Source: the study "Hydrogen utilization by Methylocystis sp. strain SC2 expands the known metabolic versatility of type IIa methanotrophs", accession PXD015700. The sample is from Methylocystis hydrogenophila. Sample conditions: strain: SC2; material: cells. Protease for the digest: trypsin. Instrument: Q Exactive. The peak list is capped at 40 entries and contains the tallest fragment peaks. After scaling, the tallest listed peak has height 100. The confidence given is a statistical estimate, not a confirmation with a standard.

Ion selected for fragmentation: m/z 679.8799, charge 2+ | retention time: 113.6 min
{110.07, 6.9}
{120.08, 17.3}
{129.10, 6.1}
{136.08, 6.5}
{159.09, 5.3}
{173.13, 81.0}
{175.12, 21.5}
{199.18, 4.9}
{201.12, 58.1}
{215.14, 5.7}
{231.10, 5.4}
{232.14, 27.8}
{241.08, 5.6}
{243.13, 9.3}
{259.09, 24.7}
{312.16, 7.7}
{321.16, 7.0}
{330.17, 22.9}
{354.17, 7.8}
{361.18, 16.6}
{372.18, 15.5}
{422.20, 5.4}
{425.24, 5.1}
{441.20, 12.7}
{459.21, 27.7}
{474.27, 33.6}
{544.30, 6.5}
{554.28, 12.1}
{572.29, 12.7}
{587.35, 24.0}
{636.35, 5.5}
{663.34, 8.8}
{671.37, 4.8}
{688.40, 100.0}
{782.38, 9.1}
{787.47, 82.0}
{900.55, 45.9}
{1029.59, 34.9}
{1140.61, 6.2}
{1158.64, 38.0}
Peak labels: nothing assigned
Putative IDs: unknown
Neutral mass: 1357.745 Da